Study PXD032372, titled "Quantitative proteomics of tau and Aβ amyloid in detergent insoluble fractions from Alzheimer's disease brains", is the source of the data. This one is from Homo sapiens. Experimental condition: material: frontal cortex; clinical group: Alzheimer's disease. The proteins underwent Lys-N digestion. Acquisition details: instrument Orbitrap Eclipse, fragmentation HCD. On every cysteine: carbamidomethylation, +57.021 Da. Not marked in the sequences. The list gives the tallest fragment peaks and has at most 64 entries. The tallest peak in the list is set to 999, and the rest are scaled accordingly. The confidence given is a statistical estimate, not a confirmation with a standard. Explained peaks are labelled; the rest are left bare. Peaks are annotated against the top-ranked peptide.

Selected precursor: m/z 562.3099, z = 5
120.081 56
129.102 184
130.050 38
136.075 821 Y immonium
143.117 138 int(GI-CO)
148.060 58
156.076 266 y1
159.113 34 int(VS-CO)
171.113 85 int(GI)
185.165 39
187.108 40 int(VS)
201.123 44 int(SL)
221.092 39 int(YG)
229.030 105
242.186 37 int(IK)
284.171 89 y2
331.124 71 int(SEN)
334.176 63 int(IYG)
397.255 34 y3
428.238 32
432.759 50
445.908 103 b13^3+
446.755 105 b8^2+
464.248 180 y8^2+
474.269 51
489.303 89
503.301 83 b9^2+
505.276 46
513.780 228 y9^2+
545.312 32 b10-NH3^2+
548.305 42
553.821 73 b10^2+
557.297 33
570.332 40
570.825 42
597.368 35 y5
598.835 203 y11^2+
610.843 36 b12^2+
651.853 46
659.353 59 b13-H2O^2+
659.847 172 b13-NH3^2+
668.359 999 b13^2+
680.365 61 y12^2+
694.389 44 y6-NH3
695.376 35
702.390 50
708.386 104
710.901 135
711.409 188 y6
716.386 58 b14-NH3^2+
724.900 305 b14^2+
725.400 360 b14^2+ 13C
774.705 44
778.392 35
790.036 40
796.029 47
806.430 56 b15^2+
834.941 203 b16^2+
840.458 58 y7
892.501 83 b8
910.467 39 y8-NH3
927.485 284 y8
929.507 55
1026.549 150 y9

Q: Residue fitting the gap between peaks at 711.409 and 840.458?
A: Gap: 129.049 | Match: glutamate (E) | Residue mass: 129.043

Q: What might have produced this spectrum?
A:
- KNLRVGSHITGGDIYGIVSENSLIKH	0.99

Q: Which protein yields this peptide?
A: V-type proton ATPase catalytic subunit A (ATP6V1A, P38606), residues 139 to 164.

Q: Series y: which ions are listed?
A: y1, y2, y3, y5, y6, y7, y8, y9, y11 and y12.

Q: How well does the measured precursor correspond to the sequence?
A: The calculated m/z comes out at 562.3091, for an error of +1.5 ppm.